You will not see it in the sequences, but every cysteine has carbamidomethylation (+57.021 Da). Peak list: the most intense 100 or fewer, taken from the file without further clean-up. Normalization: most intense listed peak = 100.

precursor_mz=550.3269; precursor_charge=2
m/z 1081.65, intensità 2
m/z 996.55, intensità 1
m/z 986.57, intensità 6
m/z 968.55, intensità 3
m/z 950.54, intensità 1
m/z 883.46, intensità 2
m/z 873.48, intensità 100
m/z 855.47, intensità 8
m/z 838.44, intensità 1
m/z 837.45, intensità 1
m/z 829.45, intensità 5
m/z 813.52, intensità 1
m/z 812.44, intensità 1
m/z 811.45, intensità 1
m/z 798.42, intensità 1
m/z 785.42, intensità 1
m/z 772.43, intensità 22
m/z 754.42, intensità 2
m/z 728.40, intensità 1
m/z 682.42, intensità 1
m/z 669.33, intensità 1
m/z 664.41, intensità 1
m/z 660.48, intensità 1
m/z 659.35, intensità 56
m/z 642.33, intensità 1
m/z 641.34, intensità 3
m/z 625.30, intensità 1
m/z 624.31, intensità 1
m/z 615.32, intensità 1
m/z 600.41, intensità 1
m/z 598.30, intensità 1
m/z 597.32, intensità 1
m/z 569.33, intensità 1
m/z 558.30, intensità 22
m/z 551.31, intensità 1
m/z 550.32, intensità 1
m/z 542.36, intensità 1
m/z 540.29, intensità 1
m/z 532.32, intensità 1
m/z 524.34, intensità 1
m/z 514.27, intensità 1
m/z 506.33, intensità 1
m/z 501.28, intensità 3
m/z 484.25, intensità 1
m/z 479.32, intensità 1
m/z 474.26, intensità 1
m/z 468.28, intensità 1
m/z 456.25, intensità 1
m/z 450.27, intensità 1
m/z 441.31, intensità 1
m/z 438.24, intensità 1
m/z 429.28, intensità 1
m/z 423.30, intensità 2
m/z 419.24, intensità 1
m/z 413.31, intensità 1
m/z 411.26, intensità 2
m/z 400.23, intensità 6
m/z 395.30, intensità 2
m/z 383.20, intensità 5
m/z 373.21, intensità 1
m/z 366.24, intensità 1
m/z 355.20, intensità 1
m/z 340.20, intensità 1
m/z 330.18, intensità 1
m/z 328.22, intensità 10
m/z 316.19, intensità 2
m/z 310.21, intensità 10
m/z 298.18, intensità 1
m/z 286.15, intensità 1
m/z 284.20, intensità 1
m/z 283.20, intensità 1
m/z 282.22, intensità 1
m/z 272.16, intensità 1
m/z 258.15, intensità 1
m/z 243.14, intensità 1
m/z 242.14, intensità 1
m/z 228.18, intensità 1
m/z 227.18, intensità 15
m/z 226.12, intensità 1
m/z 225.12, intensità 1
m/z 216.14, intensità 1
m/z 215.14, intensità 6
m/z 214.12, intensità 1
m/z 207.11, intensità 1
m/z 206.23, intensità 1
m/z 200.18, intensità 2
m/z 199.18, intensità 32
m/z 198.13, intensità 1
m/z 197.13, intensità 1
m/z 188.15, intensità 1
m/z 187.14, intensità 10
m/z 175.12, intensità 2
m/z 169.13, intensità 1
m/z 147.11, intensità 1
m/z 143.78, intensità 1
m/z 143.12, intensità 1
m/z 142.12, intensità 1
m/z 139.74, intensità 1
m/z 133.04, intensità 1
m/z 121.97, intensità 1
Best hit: IITITGTPQR
Chance of being right: 99%
Formula: C48H86N14O15
Calculated mass: 1098.6397 Da
Precursor mass error: -0.4 ppm
Bond coverage: 8 of 9
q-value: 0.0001
Measured neutral mass: 1098.639 Da
Interpreted peaks:
y1: 175.12
y3: 400.23
y4: 501.28
y5: 558.30
y6: 659.35
y6++: 330.18
y7: 772.43
y8: 873.48
y9: 986.57
b2: 227.18
b3: 328.22
b4: 441.31
b5: 542.36
y2-NH3: 286.15
y3-NH3: 383.20
y4-NH3: 484.25
y5-H2O: 540.29
y6-H2O: 641.34
y6-NH3: 642.33
y7-H2O: 754.42
y8-H2O: 855.47
y9-H2O: 968.55
b3-H2O: 310.21
b4-H2O: 423.30
b5-H2O: 524.34
b7-H2O: 682.42
a2: 199.18
a4: 413.31
parent++: 550.32
internal IT-CO: 187.14
internal IT-H2O: 197.13
internal PQ-CO: 198.13
internal IT: 215.14
internal PQ: 226.12
internal ITG: 272.16
internal TIT-H2O: 298.18
internal TIT: 316.19
internal TITG: 373.21
internal IT-CO isotope: 188.15
a2 isotope: 200.18
internal IT isotope: 216.14
b2 isotope: 228.18

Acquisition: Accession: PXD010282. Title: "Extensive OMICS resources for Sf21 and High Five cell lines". The study's record names Spodoptera frugiperda and Trichoplusia ni. Experimental condition: strain: High Five; material: cells; extract: tryptic peptides, high pH reversed-phase prefractionated; method: MaxQuant Andromeda peak list, HCD FTMS. Peptides were generated by digestion with trypsin. Fragment m/z values are singly charged equivalents where a charge could be assigned, and as recorded otherwise.